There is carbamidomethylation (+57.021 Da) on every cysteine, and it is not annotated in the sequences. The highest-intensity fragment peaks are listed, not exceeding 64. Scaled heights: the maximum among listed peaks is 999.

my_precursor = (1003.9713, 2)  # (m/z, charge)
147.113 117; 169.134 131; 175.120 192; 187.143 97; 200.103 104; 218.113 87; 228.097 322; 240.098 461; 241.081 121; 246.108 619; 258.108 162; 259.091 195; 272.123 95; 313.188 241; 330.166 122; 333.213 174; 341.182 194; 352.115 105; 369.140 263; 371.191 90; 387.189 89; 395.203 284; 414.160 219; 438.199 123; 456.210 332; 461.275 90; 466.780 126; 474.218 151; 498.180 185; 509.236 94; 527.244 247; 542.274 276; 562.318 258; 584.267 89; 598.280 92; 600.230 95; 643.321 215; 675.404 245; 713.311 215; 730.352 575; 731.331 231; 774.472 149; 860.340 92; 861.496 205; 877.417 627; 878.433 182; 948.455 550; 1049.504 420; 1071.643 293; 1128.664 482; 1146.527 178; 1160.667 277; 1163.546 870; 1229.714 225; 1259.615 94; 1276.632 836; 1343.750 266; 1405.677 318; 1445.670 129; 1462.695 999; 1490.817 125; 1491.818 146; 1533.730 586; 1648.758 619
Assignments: [(175.12, "y1+"), (218.11, "a3+"), (228.10, "b3-H2O+"), (240.10, "int(AGE-H2O)"), (246.11, "b3+"), (258.11, "int(AGE)"), (330.17, "int(TID)"), (341.18, "b4-H2O+"), (371.19, "int(AGEL)"), (387.19, "int(GTID)"), (395.20, "y3+"), (456.21, "b5-H2O+"), (474.22, "b5+"), (527.24, "b6-H2O+"), (542.27, "y4+"), (584.27, "b7-H2O+"), (643.32, "y5+"), (713.31, "b8-H2O+"), (730.35, "y6+"), (731.33, "b8+"), (877.42, "y7+"), (948.46, "y8+"), (1049.50, "y9+"), (1146.53, "y10-NH3+"), (1163.55, "y10+"), (1276.63, "y11+"), (1405.68, "y12+"), (1445.67, "y13-NH3+"), (1462.70, "y13+"), (1533.73, "y14+"), (1648.76, "y15+")]
Top hit: SGTIDAGELNTAFSTFGYR
How sure: 90%
Elemental formula: C88H131N23O31
Precursor mass error: -5.0 ppm
Matched intensity: 66%
Organism: Nematostella vectensis
Measured neutral mass: 2005.928 Da
Residues whose order the peaks leave open: S1-T3, G17-Y18

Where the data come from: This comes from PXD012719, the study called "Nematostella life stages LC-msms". The analysed material came from Nematostella vectensis. Digestion was done with trypsin. How were the spectra acquired? On Q Exactive, using HCD.